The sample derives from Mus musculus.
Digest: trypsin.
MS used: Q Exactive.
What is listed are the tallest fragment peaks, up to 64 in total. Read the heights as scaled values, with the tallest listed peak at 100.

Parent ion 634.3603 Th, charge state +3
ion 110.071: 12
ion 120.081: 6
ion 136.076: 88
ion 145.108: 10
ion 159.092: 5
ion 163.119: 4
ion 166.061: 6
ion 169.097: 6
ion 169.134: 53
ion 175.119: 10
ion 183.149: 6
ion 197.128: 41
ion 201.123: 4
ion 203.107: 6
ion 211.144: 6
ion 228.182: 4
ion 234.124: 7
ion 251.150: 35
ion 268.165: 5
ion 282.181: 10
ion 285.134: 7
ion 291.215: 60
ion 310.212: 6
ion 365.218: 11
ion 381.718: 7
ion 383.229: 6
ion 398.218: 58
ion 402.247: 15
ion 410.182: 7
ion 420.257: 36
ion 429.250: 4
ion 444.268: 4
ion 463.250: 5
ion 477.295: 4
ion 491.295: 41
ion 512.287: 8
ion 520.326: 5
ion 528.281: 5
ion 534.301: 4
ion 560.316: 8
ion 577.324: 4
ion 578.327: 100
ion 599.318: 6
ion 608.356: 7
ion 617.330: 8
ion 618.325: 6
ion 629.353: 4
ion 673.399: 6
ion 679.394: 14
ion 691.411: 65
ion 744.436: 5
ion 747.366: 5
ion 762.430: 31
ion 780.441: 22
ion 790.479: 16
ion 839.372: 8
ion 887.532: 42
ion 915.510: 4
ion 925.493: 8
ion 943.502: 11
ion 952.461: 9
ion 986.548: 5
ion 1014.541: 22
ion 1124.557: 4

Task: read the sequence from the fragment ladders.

The precursor at m/z 634.3603, charge 3+, has a neutral mass of 1900.059 Da.

y ions: C-terminus first, starting mass water plus a proton (19.018):
y1 291.215: +272.197 = K(+144.10)
y2 420.257: +129.042 = E
y3 491.295: +71.038 = A
y4 578.327: +87.032 = S
y5 691.411: +113.084 = L/I
y6 790.479: +99.068 = V
y7 887.532: +97.053 = P
How far from the last y ion to MH+? 1013.53 = a gap of unknown composition

b series, reading in from the N-terminus, initial value a proton (1.007):
b2 251.150: +250.143 = possibly H + L/I (order not shown)
b3 398.218: +147.068 = F
b5 608.356: +210.138 = possibly L/I + P (order not shown)
b6 679.394: +71.038 = A
b7 780.441: +101.047 = T
b8 943.502: +163.061 = Y
b9 1014.541: +71.039 = A

So far the sequence reads <gap 250.143>F<gap 210.138>ATYAPVLSAEK[iTRAQ4plex], with masses in place of the unread parts. Leu and Ile weigh the same, so both are written L.

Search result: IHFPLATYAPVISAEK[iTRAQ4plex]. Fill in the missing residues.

IH accounts for the 250.143 gap (calc. 250.143).
PL accounts for the 210.138 gap (calc. 210.137).
The whole peptide comes to 1900.058 Da, against 1900.059 measured.

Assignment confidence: 0.99
Annotated peaks:
291.22,y1 +K[iTRAQ4plex]
420.26,y2 +E
491.30,y3 +A
578.33,y4 +S
691.41,y5 +I
790.48,y6 +V
887.53,y7 +P
444.27,y7 2+
251.15,b2 +IH
398.22,b3 +F
608.36,b5 +PL
679.39,b6 +A
780.44,b7 +T
943.50,b8 +Y
1014.54,b9 +A
402.25,y2-H2O
560.32,y4-H2O
673.40,y5-H2O
762.43,b7-H2O
381.72,b7-H2O 2+
925.49,b8-H2O
463.25,b8-H2O 2+
915.51,a8
986.55,a9
169.10,internal-AP
169.13,internal-PV-CO
183.15,internal-PL-CO
197.13,internal-PV
201.12,internal-IS
211.14,internal-PL
268.17,internal-APV
282.18,internal-PLA
285.13,internal-HF
310.21,internal-PVI
383.23,internal-PLAT
429.25,internal-FPLA
617.33,internal-PLATYA
110.07,immonium H
120.08,immonium F
136.08,immonium Y
145.11,intact tag